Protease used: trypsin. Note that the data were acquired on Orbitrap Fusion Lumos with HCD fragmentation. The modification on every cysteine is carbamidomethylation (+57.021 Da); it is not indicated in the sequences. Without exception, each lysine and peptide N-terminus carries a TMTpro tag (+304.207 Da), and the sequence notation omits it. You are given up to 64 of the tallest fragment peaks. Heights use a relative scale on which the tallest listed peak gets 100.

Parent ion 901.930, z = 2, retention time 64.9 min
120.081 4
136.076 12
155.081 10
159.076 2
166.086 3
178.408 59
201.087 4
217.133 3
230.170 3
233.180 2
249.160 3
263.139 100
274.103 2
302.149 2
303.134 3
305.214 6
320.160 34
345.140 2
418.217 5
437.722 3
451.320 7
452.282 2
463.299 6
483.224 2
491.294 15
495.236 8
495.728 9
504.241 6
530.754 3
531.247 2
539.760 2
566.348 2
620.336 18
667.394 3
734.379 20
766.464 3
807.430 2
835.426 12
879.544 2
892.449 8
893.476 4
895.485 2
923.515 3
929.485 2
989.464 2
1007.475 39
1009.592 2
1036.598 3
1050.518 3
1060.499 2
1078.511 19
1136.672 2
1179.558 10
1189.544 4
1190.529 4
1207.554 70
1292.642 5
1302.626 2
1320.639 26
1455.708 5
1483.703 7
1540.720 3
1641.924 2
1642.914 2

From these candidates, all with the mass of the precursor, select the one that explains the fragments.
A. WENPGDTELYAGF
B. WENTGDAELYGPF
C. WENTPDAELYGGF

WENTGDAELYGPF, choice B.

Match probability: 99%
Fragment assignments: 120.08 imm F, 136.08 imm Y, 155.08 GP internal, 159.08 TG internal, 166.09 y1, 201.09 AE internal, 263.14 y2, 274.10 TGD internal, 302.15 y3-H2O, 305.21 whole tag, 320.16 y3, 345.14 ENT internal, 463.30 a1, 483.22 y4, 491.29 b1, 620.34 b2, 734.38 b3, 807.43 a4, 835.43 b4, 892.45 b5, 989.46 b6-H2O, 1007.48 b6, 1050.52 a7, 1060.50 b7-H2O, 1078.51 b7, 1179.56 a8, 1189.54 b8-H2O, 1190.53 b8-NH3, 1207.55 b8, 1292.64 a9, 1302.63 b9-H2O, 1320.64 b9, 1455.71 a10, 1483.70 b10, 1540.72 b11